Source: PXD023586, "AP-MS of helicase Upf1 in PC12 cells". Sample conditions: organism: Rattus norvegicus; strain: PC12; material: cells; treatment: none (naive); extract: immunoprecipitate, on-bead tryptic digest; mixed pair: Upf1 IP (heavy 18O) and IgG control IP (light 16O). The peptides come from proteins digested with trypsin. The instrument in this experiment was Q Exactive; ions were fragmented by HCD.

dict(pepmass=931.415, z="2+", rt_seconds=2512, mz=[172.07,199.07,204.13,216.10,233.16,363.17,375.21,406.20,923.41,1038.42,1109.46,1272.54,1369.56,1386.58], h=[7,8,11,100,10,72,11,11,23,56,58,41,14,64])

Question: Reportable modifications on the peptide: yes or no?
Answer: No modifications to list.

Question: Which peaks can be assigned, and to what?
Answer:
ion	m/z
b2	216.10
b3	363.17
y13	1386.58
y11	1109.46
y10	1038.42
y12	1272.54
y9	923.41
y13-NH3	1369.56
y4	406.20
y2	204.13
b2-NH3	199.07

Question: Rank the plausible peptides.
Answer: TNFLNYADNSTNTSDGK 99%

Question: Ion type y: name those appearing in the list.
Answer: y2, y4, y9, y10, y11, y12 and y13.

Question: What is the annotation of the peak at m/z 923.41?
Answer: The identity of the m/z 923.41 peak is y9: the last 9 residues (NSTNTSDGK), charge 1+.

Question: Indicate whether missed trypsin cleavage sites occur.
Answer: Count: 0.

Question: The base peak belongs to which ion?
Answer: The peak at m/z 216.10 comes from b2, that is, the first 2 residues (TN), charge 1+.